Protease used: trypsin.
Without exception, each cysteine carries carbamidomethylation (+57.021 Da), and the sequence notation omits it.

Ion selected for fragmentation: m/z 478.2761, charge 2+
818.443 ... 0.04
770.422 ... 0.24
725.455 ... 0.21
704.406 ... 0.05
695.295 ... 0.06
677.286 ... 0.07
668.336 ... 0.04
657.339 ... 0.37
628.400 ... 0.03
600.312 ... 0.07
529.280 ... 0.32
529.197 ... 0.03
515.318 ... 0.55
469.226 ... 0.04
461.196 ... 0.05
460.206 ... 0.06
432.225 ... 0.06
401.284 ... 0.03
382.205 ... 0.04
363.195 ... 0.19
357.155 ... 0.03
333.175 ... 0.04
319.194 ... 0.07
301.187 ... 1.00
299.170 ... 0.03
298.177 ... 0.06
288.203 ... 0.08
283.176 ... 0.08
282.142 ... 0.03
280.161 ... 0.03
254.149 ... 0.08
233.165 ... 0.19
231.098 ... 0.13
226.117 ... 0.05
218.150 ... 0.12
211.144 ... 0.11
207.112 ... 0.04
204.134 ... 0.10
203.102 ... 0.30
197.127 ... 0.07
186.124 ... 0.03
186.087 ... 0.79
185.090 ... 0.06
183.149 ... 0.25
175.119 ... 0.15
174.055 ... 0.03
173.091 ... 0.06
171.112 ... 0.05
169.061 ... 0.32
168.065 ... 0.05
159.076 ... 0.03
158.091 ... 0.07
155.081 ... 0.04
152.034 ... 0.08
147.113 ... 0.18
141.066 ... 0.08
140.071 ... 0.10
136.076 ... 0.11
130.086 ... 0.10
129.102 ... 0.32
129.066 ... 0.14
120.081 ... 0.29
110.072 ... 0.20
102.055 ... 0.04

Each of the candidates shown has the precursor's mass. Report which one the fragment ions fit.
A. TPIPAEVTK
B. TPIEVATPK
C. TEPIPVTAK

C, peptide TEPIPVTAK. b and y ions matched to peaks: 1 for A, 2 for B and 7 for C.

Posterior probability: 99%
Labelled peaks: 102.055 -> imm E; 129.102 -> y1-H2O; 130.086 -> y1-NH3; 147.113 -> y1; 203.102 -> a2; 218.150 -> y2; 231.098 -> b2; 298.177 -> PVT internal; 301.187 -> y3-H2O; 319.194 -> y3; 515.318 -> y5; 628.400 -> y6; 725.455 -> y7
Apparently also in the isolation window: GQIGAPMPGK [z=2] - 186.087 -> b2; 204.134 -> y2; 299.170 -> b3; 432.225 -> y4; 529.280 -> y5; 657.339 -> y7; 770.422 -> y8